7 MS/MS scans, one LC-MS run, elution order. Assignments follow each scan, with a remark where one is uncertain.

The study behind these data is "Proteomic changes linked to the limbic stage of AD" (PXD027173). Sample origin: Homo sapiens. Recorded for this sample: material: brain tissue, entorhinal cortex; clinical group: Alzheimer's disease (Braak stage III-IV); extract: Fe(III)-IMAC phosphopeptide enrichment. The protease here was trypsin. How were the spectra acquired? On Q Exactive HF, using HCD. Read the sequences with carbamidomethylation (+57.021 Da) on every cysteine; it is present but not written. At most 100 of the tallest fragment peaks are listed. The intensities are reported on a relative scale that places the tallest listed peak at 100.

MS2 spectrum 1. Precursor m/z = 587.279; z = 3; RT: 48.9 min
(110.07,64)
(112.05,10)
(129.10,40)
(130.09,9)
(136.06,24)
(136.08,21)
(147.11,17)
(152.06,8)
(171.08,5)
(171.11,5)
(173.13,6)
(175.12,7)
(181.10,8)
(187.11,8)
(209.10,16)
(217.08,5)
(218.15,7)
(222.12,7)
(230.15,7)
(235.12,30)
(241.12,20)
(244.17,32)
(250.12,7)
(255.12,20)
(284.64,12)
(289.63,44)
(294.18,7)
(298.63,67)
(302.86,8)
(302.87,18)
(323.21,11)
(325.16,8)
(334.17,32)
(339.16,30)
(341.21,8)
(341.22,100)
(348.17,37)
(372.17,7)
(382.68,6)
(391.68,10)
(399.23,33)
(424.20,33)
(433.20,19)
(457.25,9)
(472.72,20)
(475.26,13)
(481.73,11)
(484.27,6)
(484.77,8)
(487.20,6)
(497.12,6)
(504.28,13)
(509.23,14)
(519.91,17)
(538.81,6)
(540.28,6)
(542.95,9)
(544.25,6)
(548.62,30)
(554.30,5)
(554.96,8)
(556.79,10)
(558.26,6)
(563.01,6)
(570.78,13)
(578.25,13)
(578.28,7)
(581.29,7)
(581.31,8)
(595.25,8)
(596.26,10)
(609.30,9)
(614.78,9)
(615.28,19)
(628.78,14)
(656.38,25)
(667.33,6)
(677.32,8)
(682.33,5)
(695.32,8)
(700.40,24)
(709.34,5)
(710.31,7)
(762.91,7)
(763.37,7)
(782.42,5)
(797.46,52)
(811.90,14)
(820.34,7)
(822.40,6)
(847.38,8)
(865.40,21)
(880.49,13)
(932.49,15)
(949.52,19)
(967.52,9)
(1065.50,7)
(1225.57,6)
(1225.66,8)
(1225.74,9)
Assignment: HAYHSVST[Phospho]PPVYPPK
P(correct): 80%
Next best: HAYHSVS[Phospho]TPPVYPPK - 20%
What each peak is, assuming the first:
110.07	imm(H)
129.10	y1-H2O
130.09	y1-NH3
136.08	imm(Y)
147.11	y1
171.11	y3++
187.11	int SV
209.10	b2
244.17	y2
255.12	b4++
289.63	b5-H2O++
294.18	int PPV
298.63	b5++
323.21	y3-H2O
339.16	b6-H2O++
341.22	y3
348.17	b6++
372.17	b3
382.68	b7-H2O++
391.68	b7++
399.23	y7++
433.20	b8-H3PO4++
457.25	int PPVY
481.73	b9-H3PO4++
484.27	y9-H3PO4++
484.77	y9-H3PO4++ iso1
504.28	y4
509.23	b4
554.30	int PPVYP
578.25	b5-H2O
596.26	b5
628.78	b11++
667.33	a6
677.32	b6-H2O
695.32	b6
700.40	y6
710.31	b12++
797.46	y7
865.40	b8-H3PO4
880.49	y8-H3PO4
967.52	y9-H3PO4
1065.50	y9

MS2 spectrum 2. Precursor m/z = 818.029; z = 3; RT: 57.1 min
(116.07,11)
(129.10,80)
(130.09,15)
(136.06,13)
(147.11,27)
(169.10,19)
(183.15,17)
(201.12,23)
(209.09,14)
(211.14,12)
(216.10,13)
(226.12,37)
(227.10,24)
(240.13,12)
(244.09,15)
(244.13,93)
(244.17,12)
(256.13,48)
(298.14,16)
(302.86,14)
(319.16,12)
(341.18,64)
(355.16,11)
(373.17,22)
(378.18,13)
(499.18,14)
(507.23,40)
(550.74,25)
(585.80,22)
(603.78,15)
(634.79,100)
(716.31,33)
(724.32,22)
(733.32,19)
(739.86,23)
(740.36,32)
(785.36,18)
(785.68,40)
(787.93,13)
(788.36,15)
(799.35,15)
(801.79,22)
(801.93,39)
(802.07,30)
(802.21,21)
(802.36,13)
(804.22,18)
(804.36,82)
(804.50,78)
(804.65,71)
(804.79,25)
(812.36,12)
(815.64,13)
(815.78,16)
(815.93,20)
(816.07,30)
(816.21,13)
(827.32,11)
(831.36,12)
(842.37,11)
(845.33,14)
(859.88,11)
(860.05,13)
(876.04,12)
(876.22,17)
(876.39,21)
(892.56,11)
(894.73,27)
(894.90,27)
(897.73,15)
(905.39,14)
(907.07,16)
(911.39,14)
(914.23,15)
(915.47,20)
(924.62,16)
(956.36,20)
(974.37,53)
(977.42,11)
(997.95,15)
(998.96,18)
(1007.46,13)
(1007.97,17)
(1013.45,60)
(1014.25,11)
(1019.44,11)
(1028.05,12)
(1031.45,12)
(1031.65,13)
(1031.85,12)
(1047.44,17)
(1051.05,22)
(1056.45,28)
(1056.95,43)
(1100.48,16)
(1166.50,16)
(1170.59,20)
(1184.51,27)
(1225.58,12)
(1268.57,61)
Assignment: QDSQGEEAEPLPASPEAPAHS[Phospho]PK
P(correct): 90%
Calculated monoisotopic mass: 2451.0591 Da
Intensity explained: 35%
What each peak is:
129.10	y1-H2O
130.09	y1-NH3
147.11	y1
216.10	a2
240.13	int APA
244.09	b2
244.17	y2
256.13	int PAS
298.14	int AEP
499.18	b5-NH3
507.23	y9++
550.74	y10++
585.80	y12-H3PO4++
634.79	y12++
716.31	y6
739.86	y14++
740.36	y14++ iso1
812.36	precursor-NH3+++
827.32	b8-H2O
845.33	b8
915.47	y9-H3PO4
956.36	b9-H2O
974.37	b9
1013.45	y9
1100.48	y10
1166.50	b11-H2O
1170.59	y12-H3PO4
1184.51	b11
1268.57	y12

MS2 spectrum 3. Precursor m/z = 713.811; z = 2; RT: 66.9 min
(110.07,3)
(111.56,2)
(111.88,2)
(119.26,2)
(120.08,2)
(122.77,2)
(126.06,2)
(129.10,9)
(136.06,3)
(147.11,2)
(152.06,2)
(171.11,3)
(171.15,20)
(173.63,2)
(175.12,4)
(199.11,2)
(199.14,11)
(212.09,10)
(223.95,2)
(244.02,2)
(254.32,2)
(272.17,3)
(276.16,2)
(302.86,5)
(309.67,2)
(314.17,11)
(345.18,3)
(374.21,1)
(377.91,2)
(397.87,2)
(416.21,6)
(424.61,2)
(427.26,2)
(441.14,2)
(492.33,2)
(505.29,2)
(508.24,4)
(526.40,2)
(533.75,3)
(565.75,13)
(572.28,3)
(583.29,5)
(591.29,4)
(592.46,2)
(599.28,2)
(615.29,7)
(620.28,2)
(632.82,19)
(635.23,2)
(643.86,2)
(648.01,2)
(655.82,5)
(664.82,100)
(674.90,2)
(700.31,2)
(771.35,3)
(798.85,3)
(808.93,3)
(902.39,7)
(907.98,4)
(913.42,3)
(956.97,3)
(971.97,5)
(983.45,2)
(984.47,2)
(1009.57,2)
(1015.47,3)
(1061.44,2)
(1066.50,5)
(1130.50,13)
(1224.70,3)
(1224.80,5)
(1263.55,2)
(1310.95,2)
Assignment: VVDLMAHM[Oxidation]AS[Phospho]KE
P(correct): 98%
Calculated monoisotopic mass: 1425.6033 Da
Intensity explained: 58%
What each peak is:
110.07	imm(H)
171.15	a2
199.14	b2
276.16	y2
314.17	b3
345.18	y3-H3PO4
416.21	y4-H3PO4
427.26	b4
508.24	y9-H3PO4++
565.75	y10-H3PO4++
591.29	b11-H3PO4++
615.29	y11-H3PO4++
664.82	precursor-H3PO4++
700.31	y6-H3PO4
771.35	y7-H3PO4
902.39	y8-H3PO4
913.42	b8
984.47	b9
1015.47	y9-H3PO4
1130.50	y10-H3PO4
1263.55	y11-CH4SO

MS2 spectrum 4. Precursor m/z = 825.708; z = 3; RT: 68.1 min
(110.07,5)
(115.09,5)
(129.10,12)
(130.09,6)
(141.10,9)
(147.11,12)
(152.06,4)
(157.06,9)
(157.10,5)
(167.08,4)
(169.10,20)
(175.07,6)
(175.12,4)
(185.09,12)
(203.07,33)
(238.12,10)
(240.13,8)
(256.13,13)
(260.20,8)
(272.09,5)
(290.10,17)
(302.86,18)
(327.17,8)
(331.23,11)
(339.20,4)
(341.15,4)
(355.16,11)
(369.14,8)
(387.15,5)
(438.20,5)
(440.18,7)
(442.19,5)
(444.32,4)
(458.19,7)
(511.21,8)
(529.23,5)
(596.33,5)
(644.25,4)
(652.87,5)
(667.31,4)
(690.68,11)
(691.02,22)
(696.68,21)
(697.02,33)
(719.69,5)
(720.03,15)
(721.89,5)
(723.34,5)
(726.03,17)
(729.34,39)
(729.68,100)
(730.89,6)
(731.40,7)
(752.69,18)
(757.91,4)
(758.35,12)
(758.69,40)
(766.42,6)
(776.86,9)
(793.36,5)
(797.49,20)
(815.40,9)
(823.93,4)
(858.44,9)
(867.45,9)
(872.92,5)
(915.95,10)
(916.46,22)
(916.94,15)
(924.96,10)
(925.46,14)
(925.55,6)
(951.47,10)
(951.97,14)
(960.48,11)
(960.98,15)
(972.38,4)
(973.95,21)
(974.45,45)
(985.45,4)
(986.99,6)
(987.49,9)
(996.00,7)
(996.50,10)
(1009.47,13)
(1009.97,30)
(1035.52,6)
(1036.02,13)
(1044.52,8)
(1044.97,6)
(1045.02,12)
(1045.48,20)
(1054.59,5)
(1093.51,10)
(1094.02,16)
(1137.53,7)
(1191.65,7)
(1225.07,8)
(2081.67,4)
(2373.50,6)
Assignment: SDSPAADSDAS[Phospho]SLHEQPQQIAIK
P(correct): 60%
Next best: SDSPAADSDASS[Phospho]LHEQPQQIAIK - 40%
What each peak is, assuming the first:
110.07	imm(H)
129.10	y1-H2O
130.09	y1-NH3
147.11	y1
175.07	a2
203.07	b2
238.12	int SPA-H2O
240.13	int PAA
256.13	int SPA
260.20	y2
272.09	b3-H2O
290.10	b3
327.17	int SPAA
331.23	y3
355.16	int EQP
369.14	b4-H2O
387.15	b4
440.18	b5-H2O
442.19	int PAADS
444.32	y4
458.19	b5
511.21	b6-H2O
529.23	b6
596.33	y10++
644.25	b7
652.87	y11++
729.34	y20+++
729.68	y20+++ iso1
730.89	y13-H3PO4++
731.40	y13-H3PO4++ iso1
758.35	y21+++
766.42	y14-H3PO4++
797.49	y7
815.40	y14++
823.93	y15-H3PO4++
867.45	y16-H3PO4++
872.92	y15++
924.96	y17-H3PO4++
925.46	y17-H3PO4++ iso1
925.55	y8
960.48	y18-H3PO4++
960.98	y18-H3PO4++ iso1
973.95	y17++
974.45	y17++ iso1
996.00	y19-H3PO4++
996.50	y19-H3PO4++ iso1
1009.47	y18++
1009.97	y18++ iso1
1044.52	y20-H3PO4++
1045.02	y20-H3PO4++ iso1
1054.59	y9
1093.51	y20++
1094.02	y20++ iso1
1191.65	y10

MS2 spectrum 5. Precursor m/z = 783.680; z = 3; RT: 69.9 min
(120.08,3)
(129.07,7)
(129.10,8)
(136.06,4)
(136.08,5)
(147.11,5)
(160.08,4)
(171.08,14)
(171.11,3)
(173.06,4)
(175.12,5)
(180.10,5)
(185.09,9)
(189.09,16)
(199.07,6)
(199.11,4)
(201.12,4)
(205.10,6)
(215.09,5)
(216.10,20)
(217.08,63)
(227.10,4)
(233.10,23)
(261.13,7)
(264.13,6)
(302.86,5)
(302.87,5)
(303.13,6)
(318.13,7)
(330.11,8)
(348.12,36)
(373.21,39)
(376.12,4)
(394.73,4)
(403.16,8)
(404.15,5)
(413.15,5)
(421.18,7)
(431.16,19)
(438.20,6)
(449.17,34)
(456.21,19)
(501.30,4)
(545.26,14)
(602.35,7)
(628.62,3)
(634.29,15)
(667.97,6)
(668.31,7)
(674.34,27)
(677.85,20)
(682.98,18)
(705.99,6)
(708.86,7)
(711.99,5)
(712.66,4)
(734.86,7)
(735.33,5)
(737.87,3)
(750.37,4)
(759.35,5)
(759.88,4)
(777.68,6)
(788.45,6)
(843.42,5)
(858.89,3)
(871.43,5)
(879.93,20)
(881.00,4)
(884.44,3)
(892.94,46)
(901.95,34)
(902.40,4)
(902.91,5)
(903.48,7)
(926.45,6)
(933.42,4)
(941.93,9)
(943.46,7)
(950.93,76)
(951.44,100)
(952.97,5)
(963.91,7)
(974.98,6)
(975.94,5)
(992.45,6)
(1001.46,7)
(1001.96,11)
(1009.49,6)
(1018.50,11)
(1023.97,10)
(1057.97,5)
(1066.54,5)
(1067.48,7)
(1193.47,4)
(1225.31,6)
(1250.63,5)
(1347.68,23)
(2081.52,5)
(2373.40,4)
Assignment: TDMTPSTTS[Phospho]PPSYDSVTKPEK
P(correct): 95%
Calculated monoisotopic mass: 2348.0131 Da
Intensity explained: 61%
What each peak is:
129.10	y1-H2O
136.08	imm(Y)
147.11	y1
171.11	int TP-CO
185.09	int PS
189.09	a2
199.07	b2-H2O
199.11	int TP
201.12	int VT
205.10	int MT-CO
215.09	int MT-H2O
217.08	b2
227.10	int PE
233.10	int MT
330.11	b3-H2O
348.12	b3
373.21	y3
394.73	y7++
421.18	a4
431.16	b4-H2O
449.17	b4
501.30	y4
602.35	y5
667.97	y18+++
668.31	y18+++ iso1
674.34	y12++
708.86	y13-H3PO4++
777.68	precursor-H2O+++
788.45	y7
858.89	y15++
901.95	y17-H3PO4++
902.40	y16++
902.91	y16++ iso1
903.48	y8
941.93	y17-H2O++
950.93	y17++
951.44	y17++ iso1
992.45	y18-H2O++
1001.46	y18++
1001.96	y18++ iso1
1057.97	y19-H2O++
1066.54	y9
1250.63	y11
1347.68	y12

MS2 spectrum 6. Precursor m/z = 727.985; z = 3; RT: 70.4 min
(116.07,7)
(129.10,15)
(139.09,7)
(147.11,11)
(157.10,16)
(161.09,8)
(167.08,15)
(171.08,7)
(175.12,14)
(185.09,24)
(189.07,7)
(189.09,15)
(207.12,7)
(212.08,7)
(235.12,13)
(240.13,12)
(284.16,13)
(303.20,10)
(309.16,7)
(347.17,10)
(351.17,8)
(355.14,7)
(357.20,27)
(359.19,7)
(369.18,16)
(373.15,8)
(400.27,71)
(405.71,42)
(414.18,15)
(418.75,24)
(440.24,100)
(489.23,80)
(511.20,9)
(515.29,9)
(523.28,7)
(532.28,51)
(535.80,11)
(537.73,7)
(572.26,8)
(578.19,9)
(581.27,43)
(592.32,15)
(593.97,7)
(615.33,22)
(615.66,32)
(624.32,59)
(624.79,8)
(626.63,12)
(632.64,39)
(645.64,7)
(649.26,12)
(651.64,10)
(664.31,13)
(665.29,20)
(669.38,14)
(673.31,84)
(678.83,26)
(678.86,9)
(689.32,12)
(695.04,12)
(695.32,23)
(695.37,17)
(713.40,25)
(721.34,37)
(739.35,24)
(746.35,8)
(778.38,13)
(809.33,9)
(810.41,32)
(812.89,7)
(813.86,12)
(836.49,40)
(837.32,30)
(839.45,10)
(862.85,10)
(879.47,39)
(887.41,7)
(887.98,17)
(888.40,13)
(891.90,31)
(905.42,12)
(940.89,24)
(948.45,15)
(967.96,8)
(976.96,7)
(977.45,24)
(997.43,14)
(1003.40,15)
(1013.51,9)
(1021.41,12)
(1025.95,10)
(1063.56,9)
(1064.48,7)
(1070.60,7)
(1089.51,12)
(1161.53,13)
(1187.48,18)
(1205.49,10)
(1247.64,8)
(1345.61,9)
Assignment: MGPSSS[Phospho]PIPSPSPS[Phospho]PTDPKR
P(correct): 95%
Calculated monoisotopic mass: 2180.9215 Da
Intensity explained: 58%
What each peak is:
157.10	int PS-CO
167.08	int PS-H2O
175.12	y1
185.09	int PS
189.07	b2
355.14	b4-H2O
357.20	y6++
369.18	int PSPS
373.15	b4
400.27	y3
440.24	y8-H3PO4++
489.23	y8++
515.29	y4
532.28	y10-H3PO4++
572.26	y10-H2O++
578.19	int PS[Phospho]PTD
581.27	y10++
624.32	y12-H3PO4++
624.79	y11++
649.26	int PSSS[Phospho]PI
664.31	y12-H2O++
665.29	y18+++
673.31	y12++
695.32	precursor-H3PO4+++
713.40	y6
721.34	y13-NH3++
739.35	b8-H3PO4
778.38	y14++
809.33	a8
812.89	y15-H3PO4++
837.32	b8
879.47	y8-H3PO4
948.45	y18-H3PO4++
976.96	y19-H3PO4++
977.45	y8
997.43	y18++
1003.40	b10-H2O
1021.41	b10
1025.95	y19++
1063.56	y10-H3PO4
1064.48	y9
1161.53	y10
1187.48	b12-H2O
1205.49	b12
1247.64	y12-H3PO4
1345.61	y12

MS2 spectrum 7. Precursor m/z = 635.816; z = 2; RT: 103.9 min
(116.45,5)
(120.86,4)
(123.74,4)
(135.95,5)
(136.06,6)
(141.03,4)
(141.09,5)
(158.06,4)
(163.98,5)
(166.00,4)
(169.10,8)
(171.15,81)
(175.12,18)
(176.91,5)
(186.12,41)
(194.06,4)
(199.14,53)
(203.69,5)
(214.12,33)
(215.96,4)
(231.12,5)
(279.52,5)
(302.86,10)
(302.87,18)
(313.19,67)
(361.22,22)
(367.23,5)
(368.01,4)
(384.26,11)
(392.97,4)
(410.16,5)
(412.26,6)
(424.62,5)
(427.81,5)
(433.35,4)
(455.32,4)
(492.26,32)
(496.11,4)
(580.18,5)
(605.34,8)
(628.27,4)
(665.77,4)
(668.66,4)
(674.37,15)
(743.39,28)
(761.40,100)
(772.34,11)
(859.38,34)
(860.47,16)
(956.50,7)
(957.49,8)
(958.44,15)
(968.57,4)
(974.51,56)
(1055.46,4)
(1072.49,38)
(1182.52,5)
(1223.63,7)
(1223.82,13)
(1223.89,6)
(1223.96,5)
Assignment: VVNVSS[Phospho]IMSVR
P(correct): 99%
Calculated monoisotopic mass: 1269.6152 Da
Intensity explained: 73%
What each peak is:
171.15	a2
175.12	y1
186.12	int VN-CO
199.14	b2
214.12	int VN
313.19	b3
361.22	y3
384.26	a4
412.26	b4
492.26	y4
605.34	y5
674.37	y6-H3PO4
761.40	y7-H3PO4
772.34	y6
859.38	y7
860.47	y8-H3PO4
958.44	y8
974.51	y9-H3PO4
1055.46	y9-NH3
1072.49	y9